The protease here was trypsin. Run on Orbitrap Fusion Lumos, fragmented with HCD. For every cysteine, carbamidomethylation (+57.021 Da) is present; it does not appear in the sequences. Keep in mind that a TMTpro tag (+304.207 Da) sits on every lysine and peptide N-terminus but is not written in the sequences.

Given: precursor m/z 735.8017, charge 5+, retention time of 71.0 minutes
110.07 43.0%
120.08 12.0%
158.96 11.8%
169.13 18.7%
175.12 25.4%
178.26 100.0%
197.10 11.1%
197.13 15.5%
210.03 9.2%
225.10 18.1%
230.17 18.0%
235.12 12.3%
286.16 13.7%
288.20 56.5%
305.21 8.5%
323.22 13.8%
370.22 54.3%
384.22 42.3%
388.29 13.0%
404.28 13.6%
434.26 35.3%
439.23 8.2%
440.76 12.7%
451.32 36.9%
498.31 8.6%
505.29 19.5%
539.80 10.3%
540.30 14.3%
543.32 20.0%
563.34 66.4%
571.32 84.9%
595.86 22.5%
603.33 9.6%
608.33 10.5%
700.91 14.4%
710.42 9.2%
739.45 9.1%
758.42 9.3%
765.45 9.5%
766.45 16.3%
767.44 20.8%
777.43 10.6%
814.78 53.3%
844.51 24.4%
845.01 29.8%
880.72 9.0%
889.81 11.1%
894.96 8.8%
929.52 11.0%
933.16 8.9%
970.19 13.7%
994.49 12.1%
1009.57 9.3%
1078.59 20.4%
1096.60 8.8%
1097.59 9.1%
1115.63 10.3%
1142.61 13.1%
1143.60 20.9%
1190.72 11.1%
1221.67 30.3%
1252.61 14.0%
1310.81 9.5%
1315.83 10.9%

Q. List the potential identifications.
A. EHPVIESHPDNALEDLRLDKPFPELR (confidence 99%)

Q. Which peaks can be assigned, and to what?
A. 110.07 [H immonium] | 120.08 [F immonium] | 169.13 [internal-PV-CO] | 175.12 [y1] | 197.10 [internal-SH-CO] | 197.13 [internal-PV] | 225.10 [internal-SH] | 235.12 [internal-HP] | 286.16 [b2²⁺] | 288.20 [y2] | 305.21 [intact tag] | 384.22 [b4²⁺] | 434.26 [b1] | 440.76 [b5²⁺] | 498.31 [internal-DLRL] | 505.29 [b6²⁺] | 539.80 [b7-H2O²⁺] | 543.32 [a2] | 563.34 [y11³⁺] | 571.32 [b2] | 595.86 [y7²⁺] | 608.33 [b8-H2O²⁺] | 700.91 [y9-H2O²⁺] | 758.42 [y6] | 767.44 [b4] | 814.78 [y18³⁺] | 844.51 [y11²⁺] | 845.01 [y11²⁺ iso1] | 970.19 [y22³⁺] | 994.49 [b15²⁺] | 1009.57 [b6] | 1078.59 [b7-H2O] | 1096.60 [b7] | 1115.63 [y16²⁺] | 1190.72 [y7] | 1221.67 [y18²⁺]

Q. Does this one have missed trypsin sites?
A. 1 in total, after R17.

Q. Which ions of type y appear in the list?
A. y1, y2, y6, y7, y11, y16, y18 and y22.

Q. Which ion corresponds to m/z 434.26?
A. At m/z 434.26 the ion is b1, which denotes the first residue (E), charge 1+.